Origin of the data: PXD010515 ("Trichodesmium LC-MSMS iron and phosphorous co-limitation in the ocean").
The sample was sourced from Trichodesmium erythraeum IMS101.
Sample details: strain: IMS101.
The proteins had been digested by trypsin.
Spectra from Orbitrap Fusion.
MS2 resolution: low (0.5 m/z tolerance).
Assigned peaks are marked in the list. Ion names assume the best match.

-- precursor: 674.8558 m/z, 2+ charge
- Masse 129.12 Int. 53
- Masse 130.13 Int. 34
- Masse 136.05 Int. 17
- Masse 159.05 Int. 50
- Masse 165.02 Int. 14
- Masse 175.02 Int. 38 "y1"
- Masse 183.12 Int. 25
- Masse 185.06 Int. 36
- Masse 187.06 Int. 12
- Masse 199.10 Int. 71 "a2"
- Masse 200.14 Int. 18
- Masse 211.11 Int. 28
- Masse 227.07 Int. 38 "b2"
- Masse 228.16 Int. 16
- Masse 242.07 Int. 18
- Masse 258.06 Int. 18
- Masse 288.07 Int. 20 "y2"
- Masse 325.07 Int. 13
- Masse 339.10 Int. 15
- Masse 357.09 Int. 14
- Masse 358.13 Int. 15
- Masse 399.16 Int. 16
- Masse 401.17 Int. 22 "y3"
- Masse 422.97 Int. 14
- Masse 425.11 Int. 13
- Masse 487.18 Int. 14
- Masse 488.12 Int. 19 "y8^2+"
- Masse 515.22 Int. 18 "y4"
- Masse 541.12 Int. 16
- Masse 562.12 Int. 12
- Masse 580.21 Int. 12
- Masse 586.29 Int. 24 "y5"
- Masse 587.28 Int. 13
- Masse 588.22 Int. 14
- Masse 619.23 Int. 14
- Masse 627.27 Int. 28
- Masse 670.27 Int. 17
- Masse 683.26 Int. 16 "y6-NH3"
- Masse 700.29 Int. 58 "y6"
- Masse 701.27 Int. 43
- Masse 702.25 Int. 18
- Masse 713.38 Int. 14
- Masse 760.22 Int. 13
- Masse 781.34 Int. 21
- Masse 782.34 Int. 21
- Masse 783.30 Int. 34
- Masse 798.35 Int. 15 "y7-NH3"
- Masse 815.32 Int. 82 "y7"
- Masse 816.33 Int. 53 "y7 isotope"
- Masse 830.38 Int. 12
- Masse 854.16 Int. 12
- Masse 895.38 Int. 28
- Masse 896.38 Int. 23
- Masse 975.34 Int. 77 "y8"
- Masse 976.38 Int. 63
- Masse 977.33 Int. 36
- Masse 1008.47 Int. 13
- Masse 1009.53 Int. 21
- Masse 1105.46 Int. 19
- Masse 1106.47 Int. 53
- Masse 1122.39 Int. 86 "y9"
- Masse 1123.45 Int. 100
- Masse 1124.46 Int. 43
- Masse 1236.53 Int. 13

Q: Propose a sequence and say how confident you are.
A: ILFC[+57.0215]DNANIIR
Est. probability: 99%